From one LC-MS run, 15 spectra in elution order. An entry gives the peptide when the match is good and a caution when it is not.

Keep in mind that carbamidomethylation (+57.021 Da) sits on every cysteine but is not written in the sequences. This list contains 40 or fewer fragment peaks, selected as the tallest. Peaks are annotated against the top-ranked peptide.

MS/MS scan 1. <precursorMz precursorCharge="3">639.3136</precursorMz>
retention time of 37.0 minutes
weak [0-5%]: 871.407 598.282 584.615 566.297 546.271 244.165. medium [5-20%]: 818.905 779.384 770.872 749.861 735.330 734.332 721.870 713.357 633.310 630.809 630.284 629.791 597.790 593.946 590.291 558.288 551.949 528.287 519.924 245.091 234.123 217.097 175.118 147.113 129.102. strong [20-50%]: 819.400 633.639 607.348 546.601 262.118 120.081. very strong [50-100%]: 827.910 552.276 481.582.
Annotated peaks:
175.118	y(1)
528.287	y(4)
558.288	y(10)(2+)
721.870	y(14)(2+)
779.384	y(15)(2+)
519.924	y(15)(3+)
827.910	y(16)(2+)
552.276	y(16)(3+)
590.291	y(17)(3+)
262.118	b(2)
871.407	b(17)(2+)
713.357	y(14)-NH3(2+)
770.872	y(15)-NH3(2+)
819.400	y(16)-NH3(2+)
245.091	b(2)-NH3
234.123	a(2)
633.310	prec-H2O(3+)
633.639	prec-NH3(3+)
120.081	immonium F
Peptide: FNPN[+0.9840]GGGRPGGYGRPQQR
Conf.: 90%
Mods: deamidation on N4
Stretches of unproven order: G5-R8, P9-R14, P15-Q17

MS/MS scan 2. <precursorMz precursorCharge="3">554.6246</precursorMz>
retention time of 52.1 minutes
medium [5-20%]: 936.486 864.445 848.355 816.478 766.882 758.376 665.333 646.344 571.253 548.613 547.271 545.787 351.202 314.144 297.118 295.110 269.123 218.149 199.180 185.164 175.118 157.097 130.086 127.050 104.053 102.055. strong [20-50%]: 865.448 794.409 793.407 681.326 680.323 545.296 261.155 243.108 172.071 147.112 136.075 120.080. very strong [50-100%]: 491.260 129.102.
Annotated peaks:
147.112	y(1)
218.149	y(2)
547.271	y(5)
646.344	y(6)
766.882	y(13)(2+)
758.376	b(6)
129.102	y(1)-H2O
130.086	y(1)-NH3
665.333	y(12)-NH3(2+)
548.613	prec-NH3(3+)
102.055	immonium E
Peptide: KWQSEVEKVAEEAK isolated at M+1
Conf.: 90%
Mods: none
Stretches of unproven order: W2-V6, E7-K8, A10-E12

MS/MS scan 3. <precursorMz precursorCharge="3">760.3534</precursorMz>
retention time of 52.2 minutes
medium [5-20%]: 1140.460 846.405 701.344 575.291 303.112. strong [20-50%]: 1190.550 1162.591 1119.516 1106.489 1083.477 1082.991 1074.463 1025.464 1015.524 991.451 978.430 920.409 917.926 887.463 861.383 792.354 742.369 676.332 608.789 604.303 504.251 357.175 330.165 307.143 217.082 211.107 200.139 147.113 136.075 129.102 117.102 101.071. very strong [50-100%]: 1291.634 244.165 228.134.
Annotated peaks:
147.113	y(1)
861.383	y(15)(2+)
917.926	y(16)(2+)
1025.464	y(18)(2+)
1082.991	y(19)(2+)
129.102	y(1)-H2O
1074.463	y(19)-NH3(2+)
211.107	b(2)-H2O
101.071	immonium Q
136.075	immonium Y
Peptide: IDNTIVSTHTQYDDEGNEVK isolated at M+1
Conf.: 70%

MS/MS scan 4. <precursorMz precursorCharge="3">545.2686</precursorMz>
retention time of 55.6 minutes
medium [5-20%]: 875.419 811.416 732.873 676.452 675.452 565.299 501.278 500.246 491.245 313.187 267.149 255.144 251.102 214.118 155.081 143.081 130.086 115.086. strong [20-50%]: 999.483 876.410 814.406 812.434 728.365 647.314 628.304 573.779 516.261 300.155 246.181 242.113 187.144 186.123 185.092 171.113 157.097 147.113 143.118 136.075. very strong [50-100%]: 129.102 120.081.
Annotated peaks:
147.113	y(1)
491.245	y(5)
628.304	y(6)
814.406	y(8)
999.483	y(10)
500.246	y(10)(2+)
573.779	y(11)(2+)
647.314	y(12)(2+)
516.261	y(15)(3+)
185.092	b(2)
242.113	b(3)
129.102	y(1)-H2O
130.086	y(1)-NH3
157.097	a(2)
214.118	a(3)
155.081	internal-PG
120.081	immonium F
Peptide: SPGVFFGQSVHAN[+0.9840]GTK
Conf.: 90%
Mods: deamidation on N13
Stretches of unproven order: G7-Q8, S9-V10, A12-T15

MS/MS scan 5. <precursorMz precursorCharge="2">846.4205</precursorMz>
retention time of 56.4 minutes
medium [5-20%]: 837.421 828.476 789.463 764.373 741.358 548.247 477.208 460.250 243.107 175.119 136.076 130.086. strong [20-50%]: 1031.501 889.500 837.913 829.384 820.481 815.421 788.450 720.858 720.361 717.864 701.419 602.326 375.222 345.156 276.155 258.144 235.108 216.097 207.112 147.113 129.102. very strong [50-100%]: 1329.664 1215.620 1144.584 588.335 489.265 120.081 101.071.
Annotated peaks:
147.113	y(1)
276.155	y(2)
375.222	y(3)
489.265	y(4)
588.335	y(5)
701.419	y(6)
788.450	y(7)
889.500	y(8)
1144.584	y(11)
1215.620	y(12)
1329.664	y(13)
235.108	b(2)
477.208	b(4)
548.247	b(5)
129.102	y(1)-H2O
130.086	y(1)-NH3
258.144	y(2)-H2O
720.361	y(14)-H2O(2+)
720.858	y(14)-NH3(2+)
764.373	y(15)-NH3(2+)
345.156	b(3)-H2O
207.112	a(2)
216.097	internal-SQ
243.107	internal-QN
101.071	immonium Q
120.081	immonium F
Peptide: FSQNAD[-18.0106]GTTSIVNVEK
Conf.: 45%
Other possibilities: FSQNADGT[-18.0106]TSIVNVEK (confidence 45%)

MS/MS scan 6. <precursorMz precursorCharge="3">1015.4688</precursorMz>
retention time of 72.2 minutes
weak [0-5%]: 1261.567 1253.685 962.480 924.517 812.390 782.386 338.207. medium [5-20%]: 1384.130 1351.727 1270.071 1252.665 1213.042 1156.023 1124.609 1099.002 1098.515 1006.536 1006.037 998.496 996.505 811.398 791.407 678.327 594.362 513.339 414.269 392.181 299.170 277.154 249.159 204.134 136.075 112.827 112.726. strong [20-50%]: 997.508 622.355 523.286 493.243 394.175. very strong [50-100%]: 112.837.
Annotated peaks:
204.134	y(2)
414.269	y(4)
1098.515	y(20)(2+)
1156.023	y(21)(2+)
1213.042	y(22)(2+)
1270.071	y(23)(2+)
1384.130	y(25)(2+)
277.154	b(2)
392.181	b(3)
1261.567	y(23)-NH3(2+)
249.159	a(2)
136.075	immonium Y
Peptide: LYDLNNDGSQNTTEHTFQADYTTPIGK isolated at M+1
Conf.: 90%
Mods: none
Stretches of unproven order: L1-Y2, G8-T23, P24-I25, G26-K27

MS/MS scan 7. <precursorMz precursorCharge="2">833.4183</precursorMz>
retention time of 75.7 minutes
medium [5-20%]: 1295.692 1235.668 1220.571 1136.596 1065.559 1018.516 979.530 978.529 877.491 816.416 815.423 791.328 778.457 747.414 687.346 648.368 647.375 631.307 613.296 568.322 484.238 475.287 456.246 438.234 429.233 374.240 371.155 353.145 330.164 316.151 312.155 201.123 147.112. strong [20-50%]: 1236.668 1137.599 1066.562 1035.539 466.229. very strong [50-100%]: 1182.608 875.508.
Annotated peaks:
147.112	y(1)
374.240	y(3)
568.322	y(5)
778.457	y(7)
875.508	y(8)
1035.539	y(9)
1182.608	y(10)
1295.692	y(11)
371.155	b(4)
484.238	b(5)
631.307	b(6)
1018.516	y(9)-NH3
353.145	b(4)-H2O
466.229	b(5)-H2O
613.296	b(6)-H2O
456.246	a(5)
Peptide: N[+0.9840]GPTLFCPPIGHVQK
Conf.: 98%
Mods: deamidation on N1
Stretches of unproven order: N1-T4, P9-I10, G11-H12, V13-Q14

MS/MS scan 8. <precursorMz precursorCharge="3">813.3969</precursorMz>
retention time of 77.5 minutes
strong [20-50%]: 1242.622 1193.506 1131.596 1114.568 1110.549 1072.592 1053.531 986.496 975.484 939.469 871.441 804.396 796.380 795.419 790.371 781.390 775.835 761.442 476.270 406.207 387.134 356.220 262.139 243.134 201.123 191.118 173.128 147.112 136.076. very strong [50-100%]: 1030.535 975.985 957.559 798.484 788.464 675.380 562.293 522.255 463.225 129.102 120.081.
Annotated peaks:
406.207	y(4)
463.225	y(5)
562.293	y(6)
675.380	y(7)
788.464	y(8)
1131.596	y(11)
790.371	b(8)
1193.506	b(12)
775.835	b(15)(2+)
1114.568	y(11)-NH3
Peptide: KAM[+15.9949]SDAGLSNSDIDEVILVGGSSR isolated at M+1
Conf.: 90%
Mods: oxidation on M3
Stretches of unproven order: K1-L8, S9-D12, D14-E15, G21-R24

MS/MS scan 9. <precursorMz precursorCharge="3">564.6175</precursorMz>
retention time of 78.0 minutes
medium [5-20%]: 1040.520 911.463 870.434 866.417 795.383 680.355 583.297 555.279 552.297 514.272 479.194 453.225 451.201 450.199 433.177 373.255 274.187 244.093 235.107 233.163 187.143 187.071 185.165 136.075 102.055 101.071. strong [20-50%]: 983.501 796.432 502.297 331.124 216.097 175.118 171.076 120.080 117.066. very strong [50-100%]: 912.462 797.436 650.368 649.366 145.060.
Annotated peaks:
175.118	y(1)
453.225	y(3)
552.297	y(4)
680.355	y(5)
795.383	y(6)
866.417	y(7)
583.297	b(5)
101.071	immonium Q
102.055	immonium E
120.080	immonium F
Peptide: AHQFVLEADQVMFR isolated at M+1
Conf.: 90%
Mods: none
Stretches of unproven order: A1-V5, L6-E7, M12-F13

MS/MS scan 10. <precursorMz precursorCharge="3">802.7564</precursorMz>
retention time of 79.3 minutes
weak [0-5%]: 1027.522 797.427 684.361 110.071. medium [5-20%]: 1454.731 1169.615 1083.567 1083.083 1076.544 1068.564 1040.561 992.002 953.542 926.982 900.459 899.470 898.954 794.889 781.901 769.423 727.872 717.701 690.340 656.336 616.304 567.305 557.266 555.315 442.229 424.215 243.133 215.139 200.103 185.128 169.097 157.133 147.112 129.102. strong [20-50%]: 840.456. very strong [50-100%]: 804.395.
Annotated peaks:
147.112	y(1)
781.901	y(16)(2+)
898.954	y(18)(2+)
992.002	y(20)(2+)
1027.522	y(21)(2+)
717.701	y(22)(3+)
185.128	b(2)
129.102	y(1)-H2O
442.229	y(10)-NH3(2+)
567.305	y(12)-NH3(2+)
157.133	a(2)
110.071	immonium H
Peptide: LAAPASVSFPADEHIAIVGPN[+0.9840]GSGK
Conf.: 40%
Other possibilities: LAAPASVSFPADEHIAIVGPNGSGK isolated at M+1 (confidence 20%); MPKPEITPIVM[+15.9949]NRDTASTFLK isolated at M+1 (confidence 10%)

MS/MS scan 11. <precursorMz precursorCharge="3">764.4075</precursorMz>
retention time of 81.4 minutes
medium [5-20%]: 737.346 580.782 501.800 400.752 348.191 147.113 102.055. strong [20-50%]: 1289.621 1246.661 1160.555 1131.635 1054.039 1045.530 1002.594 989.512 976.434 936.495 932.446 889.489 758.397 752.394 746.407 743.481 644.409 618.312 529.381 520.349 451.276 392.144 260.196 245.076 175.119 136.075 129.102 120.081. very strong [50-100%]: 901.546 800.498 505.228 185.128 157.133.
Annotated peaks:
147.113	y(1)
936.495	y(18)(2+)
185.128	b(2)
348.191	b(3)
129.102	y(1)-H2O
989.512	y(9)-H2O
157.133	a(2)
758.397	prec-NH3(3+)
136.075	immonium Y
Peptide: LAYAPTLALSPQGTVSSWDKGK isolated at M+1
Conf.: 60%
Other possibilities: DEFLLLSYNEKVIPVNIER (confidence 10%)

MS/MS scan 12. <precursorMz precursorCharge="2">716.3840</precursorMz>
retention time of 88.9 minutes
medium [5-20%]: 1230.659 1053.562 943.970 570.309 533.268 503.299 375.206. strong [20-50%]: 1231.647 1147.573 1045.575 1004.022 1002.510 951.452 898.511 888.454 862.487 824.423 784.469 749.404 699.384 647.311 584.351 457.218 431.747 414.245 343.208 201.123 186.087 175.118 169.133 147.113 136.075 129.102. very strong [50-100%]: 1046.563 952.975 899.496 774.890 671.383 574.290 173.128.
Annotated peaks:
175.118	y(1)
343.208	y(3)
414.245	y(4)
584.351	y(6)
671.383	y(7)
784.469	y(8)
899.496	y(9)
1046.563	y(10)
1231.647	y(12)
201.123	b(2)
533.268	b(5)
173.128	a(2)
Peptide: SIGQFN[+0.9840]LSGIAPAR
Conf.: 90%
Other possibilities: SIGQFNLSGIAPAR isolated at M+1 (confidence 5%)
Mods: deamidation on N6
Stretches of unproven order: S1-I2, G3-Q4, G9-I10, P12-A13

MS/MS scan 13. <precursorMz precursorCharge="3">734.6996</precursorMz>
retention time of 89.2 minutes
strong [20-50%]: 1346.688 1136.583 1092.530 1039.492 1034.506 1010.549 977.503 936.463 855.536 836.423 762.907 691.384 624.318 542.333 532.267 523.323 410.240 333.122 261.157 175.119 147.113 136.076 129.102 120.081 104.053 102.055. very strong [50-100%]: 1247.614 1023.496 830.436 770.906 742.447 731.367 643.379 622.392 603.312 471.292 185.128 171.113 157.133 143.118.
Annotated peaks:
147.113	y(1)
770.906	y(14)(2+)
836.423	y(15)(2+)
171.113	b(2)
129.102	y(1)-H2O
143.118	a(2)
102.055	immonium E
104.053	immonium M
Peptide: VAETEMPM[+15.9949]LEDLHTIGTIGK isolated at M+1
Conf.: 35%
Other possibilities: VAETEM[+15.9949]PMLEDLHTIGTIGK isolated at M+1 (confidence 20%)

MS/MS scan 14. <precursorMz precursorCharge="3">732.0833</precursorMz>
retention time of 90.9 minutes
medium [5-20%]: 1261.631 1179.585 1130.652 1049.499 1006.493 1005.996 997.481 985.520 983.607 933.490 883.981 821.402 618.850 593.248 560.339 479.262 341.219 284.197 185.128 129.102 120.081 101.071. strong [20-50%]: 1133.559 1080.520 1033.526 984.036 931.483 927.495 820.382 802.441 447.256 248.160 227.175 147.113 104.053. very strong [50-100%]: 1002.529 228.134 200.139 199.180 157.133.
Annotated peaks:
147.113	y(1)
1130.652	y(11)
883.981	y(19)(2+)
927.495	y(20)(2+)
984.036	y(21)(2+)
227.175	b(2)
129.102	y(1)-H2O
199.180	a(2)
120.081	immonium F
Peptide: IIISGGGTGGHIFPAVSIANAIK isolated at M+1
Conf.: 90%
Mods: none
Protein match: UDP-N-acetylglucosamine--N-acetylmuramyl-(pentapeptide) pyrophosphoryl-undecaprenol N-acetylglucosamine transferase (murG, A0A139KTQ4)
Stretches of unproven order: G5-I12, F13-I22

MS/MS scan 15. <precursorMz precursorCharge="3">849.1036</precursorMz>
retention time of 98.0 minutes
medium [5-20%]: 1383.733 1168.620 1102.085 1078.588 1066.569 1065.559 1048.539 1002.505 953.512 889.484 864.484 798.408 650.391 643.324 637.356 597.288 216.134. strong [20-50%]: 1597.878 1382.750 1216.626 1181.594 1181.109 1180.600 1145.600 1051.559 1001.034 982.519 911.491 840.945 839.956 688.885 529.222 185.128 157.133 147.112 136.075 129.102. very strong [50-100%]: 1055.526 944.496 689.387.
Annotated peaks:
147.112	y(1)
650.391	y(6)
864.484	y(8)
1065.559	y(10)
1180.600	y(21)(2+)
185.128	b(2)
529.222	b(5)
798.408	b(7)
911.491	b(8)
129.102	y(1)-H2O
1048.539	y(10)-NH3
157.133	a(2)
1066.569	y(10) iso1
1181.109	y(21)(2+) iso1
Peptide: LADNDIRIPLDENSNDVTAFLAK isolated at M+1
Conf.: 85%
Mods: none
Stretches of unproven order: L1-A2, D3-D5, I6-R7, P9-N13, S14-N15, D16-V17, T18-A22

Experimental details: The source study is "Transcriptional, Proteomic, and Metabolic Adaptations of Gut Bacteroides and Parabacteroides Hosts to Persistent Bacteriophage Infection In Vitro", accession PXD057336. Proteins were cut into peptides with trypsin. Precursors were fragmented using HCD; instrument: Orbitrap Exploris 480.